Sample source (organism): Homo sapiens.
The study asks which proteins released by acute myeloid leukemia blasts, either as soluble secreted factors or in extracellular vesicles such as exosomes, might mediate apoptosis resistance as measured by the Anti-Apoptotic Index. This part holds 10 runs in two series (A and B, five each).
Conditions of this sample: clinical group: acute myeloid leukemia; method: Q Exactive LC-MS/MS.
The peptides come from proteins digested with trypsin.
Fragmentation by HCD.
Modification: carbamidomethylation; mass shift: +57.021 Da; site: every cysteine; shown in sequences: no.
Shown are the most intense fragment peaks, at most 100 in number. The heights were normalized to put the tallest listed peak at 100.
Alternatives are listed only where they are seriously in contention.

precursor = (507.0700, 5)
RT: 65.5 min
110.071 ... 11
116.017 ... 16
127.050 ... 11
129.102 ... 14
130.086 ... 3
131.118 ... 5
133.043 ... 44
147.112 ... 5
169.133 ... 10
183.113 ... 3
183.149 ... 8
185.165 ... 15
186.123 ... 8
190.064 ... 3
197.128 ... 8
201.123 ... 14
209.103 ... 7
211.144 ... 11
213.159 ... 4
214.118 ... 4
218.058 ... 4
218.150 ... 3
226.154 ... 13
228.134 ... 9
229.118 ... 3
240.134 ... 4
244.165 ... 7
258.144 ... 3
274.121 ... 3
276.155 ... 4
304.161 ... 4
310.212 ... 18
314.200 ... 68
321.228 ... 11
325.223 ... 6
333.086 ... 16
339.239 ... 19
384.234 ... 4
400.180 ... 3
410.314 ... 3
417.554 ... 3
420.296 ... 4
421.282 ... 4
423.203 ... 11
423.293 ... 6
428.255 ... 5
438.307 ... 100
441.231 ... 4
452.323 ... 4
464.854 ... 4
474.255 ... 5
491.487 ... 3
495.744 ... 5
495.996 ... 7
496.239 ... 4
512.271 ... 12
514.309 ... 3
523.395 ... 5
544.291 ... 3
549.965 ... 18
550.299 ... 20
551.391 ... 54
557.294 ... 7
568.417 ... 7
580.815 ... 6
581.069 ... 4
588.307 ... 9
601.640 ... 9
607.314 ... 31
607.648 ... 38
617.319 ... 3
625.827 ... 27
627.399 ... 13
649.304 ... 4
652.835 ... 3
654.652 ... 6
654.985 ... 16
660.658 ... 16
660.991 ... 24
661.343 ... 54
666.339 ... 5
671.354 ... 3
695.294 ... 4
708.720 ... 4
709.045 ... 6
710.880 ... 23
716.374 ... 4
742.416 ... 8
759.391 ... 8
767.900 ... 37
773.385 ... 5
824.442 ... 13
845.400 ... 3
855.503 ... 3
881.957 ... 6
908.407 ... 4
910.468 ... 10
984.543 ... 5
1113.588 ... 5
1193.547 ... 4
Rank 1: KPLVLCGDLNVAHEEIDLRNPK via the M+1 peak
Estimated confidence: probable, 90%
Mods: only the fixed ones; Formula: C110H184N32O34S; Monoisotopic mass: 2529.3373 Da; Intensity explained: 81%; Cleavages seen: 19 of 21; Taxon: Homo sapiens; Observed mass: 2530.314 Da (M+1 peak); Order not shown by the fragments: K1-P2, R19-N20
Annotation: y(1) at 147.112, y(2) at 244.165, y(4) at 514.309, y(5) at 627.399, y(5)++ at 314.200, y(6) at 742.416, y(7) at 855.503, y(7)++ at 428.255, y(8) at 984.543, y(9) at 1113.588, y(9)++ at 557.294, y(10)++ at 625.827, y(10)+++ at 417.554, y(11)++ at 661.343, y(11)+++ at 441.231, y(12)++ at 710.880, y(12)+++ at 474.255, y(13)++ at 767.900, y(13)+++ at 512.271, y(14)++ at 824.442, y(14)+++ at 549.965, y(15)++ at 881.957, y(15)+++ at 588.307, y(16)++ at 910.468, y(16)+++ at 607.314, y(17)+++ at 660.658, b(2) at 226.154, b(3) at 339.239, b(4) at 438.307, b(5) at 551.391, y(1)-H2O at 129.102, y(1)-NH3 at 130.086, y(10)-NH3++ at 617.319, y(11)-NH3++ at 652.835, y(13)-NH3++ at 759.391, b(3)-H2O at 321.228, b(4)-H2O at 420.296, b(4)-NH3 at 421.282, b(4)-NH3++ at 211.144, a(4) at 410.314, a(5) at 523.395, internal-LV-CO at 185.165, internal-NV-CO at 186.123, internal-CG-CO at 190.064, internal-DL-CO at 201.123, internal-AH at 209.103, internal-LV at 213.159, internal-NV at 214.118, internal-CG at 218.058, internal-LN at 228.134, internal-DL at 229.118, internal-LC at 274.121, internal-PLV at 310.212, internal-CGD at 333.086, internal-LRN at 384.234, internal-GDLN at 400.180, internal-PLVL at 423.293, H immonium at 110.071, C(cam) immonium at 133.043, y(14)+++ M+1 at 550.299, y(16)+++ M+1 at 607.648, y(17)+++ M+1 at 660.991